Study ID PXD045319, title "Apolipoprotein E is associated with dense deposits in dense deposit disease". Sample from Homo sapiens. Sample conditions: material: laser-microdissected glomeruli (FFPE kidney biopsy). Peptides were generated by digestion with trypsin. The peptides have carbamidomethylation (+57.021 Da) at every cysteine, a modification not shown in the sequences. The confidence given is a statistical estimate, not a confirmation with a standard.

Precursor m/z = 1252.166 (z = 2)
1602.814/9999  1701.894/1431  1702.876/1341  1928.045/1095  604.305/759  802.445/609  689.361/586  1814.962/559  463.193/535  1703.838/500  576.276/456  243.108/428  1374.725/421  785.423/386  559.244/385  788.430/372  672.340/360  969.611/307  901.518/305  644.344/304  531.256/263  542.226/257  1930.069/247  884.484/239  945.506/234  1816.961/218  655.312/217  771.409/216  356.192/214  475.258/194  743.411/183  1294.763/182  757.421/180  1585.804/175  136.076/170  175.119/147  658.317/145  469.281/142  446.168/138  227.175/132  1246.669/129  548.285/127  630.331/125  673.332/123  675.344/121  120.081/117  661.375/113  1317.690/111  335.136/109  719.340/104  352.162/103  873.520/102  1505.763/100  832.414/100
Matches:
1. GYNQILIVPMGATSILIDEAAASR (0.99)
Formula: C110H183N29O35S | Calculated monoisotopic mass: 2502.3152 Da | Matched intensity: 78% | Bonds covered: 16 of 23 | Observed mass: 2502.317 Da
Peak labels: [(136.08, "imm. Y"), (175.12, "y1"), (227.18, "int IL"), (243.11, "int NQ"), (335.14, "b3"), (356.19, "int NQI"), (446.17, "b4-NH3"), (463.19, "b4"), (475.26, "y5"), (548.29, "a5"), (559.24, "b5-NH3"), (576.28, "b5"), (604.31, "y6"), (672.34, "b6-NH3"), (689.36, "b6"), (719.34, "y7"), (785.42, "b7-NH3"), (802.45, "b7"), (832.41, "y8"), (873.52, "a8"), (884.48, "b8-NH3"), (901.52, "b8"), (945.51, "y9"), (1246.67, "y12"), (1317.69, "y13"), (1374.73, "y14"), (1505.76, "y15"), (1585.80, "y16-NH3"), (1602.81, "y16"), (1701.89, "y17"), (1814.96, "y18"), (1928.05, "y19")]